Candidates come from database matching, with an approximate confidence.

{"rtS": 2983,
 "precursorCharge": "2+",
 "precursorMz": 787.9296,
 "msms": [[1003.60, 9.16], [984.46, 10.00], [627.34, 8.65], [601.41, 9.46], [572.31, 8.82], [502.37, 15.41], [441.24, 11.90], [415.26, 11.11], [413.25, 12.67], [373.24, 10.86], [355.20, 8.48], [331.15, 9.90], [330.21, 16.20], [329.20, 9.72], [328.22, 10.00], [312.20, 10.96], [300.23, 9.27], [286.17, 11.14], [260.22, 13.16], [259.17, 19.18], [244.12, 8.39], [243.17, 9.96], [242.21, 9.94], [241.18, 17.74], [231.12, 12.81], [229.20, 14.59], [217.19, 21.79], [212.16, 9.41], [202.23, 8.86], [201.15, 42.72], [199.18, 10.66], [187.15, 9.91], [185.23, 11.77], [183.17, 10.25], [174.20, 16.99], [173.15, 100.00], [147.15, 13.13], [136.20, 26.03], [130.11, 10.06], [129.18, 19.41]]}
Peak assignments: 129.18 y1-H2O+, 147.15 y1+, 173.15 a2+, 183.17 b2-H2O+, 201.15 b2+, 243.17 y2-NH3+, 260.22 y2+, 312.20 b3-H2O+, 330.21 b3+, 373.24 y3+, 441.24 b4-H2O+, 502.37 y4+, 572.31 b5+, 601.41 y5+, 1003.60 y9+
Peptide: SLEELDTSVVELLK
Certainty: very strong
Modifications: none; Precursor mass error: -0.3 ppm; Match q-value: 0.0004; Protein's organism: Apis mellifera; Order not fixed by the main ion series: S1-L2, E4-L5, D6-V9

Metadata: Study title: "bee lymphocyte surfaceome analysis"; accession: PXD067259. Organism(s): Apis mellifera. Sample details: material: hemocytes; extract: cell-surface tryptic shaving peptides. Protease: trypsin. Spectra were acquired by HCD fragmentation; the instrument was Orbitrap Exploris 240. Low-resolution MS/MS; allow 0.5 m/z on fragment masses.